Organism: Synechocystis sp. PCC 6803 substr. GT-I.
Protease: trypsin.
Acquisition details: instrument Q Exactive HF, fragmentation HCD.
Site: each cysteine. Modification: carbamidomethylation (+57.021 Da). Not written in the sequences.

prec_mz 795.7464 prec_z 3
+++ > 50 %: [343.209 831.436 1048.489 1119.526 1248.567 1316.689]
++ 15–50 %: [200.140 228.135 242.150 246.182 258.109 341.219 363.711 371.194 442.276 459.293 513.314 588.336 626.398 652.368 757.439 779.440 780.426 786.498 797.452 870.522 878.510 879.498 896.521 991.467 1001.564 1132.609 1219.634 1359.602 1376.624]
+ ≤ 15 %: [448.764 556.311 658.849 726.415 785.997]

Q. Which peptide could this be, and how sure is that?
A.
  QVLTNLGAVLQEAGCGWENVVK (prob. 99%)

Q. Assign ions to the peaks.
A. [(1048.489, "y9"), (1119.526, "y10"), (1248.567, "y11"), (831.436, "y7"), (242.150, "LQ internal"), (896.521, "b9"), (797.452, "b8"), (879.498, "b9-NH3"), (780.426, "b8-NH3"), (258.109, "QE internal"), (652.368, "b6-NH3"), (588.336, "y5"), (459.293, "y4"), (991.467, "y8"), (878.510, "b9-H2O"), (1376.624, "y12"), (246.182, "y2"), (779.440, "b8-H2O"), (1359.602, "y12-NH3"), (200.140, "a2"), (341.219, "b3"), (228.135, "b2"), (371.194, "LQE internal"), (726.415, "b7"), (556.311, "b5")]

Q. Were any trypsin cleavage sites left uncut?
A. Missed sites: 0.

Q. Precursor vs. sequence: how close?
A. The m/z should be 795.7459 in theory, so the error is +0.6 ppm.

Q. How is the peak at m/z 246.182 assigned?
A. The peak at m/z 246.182 is the ion y2, which here means the last 2 residues (VK), charge 1+.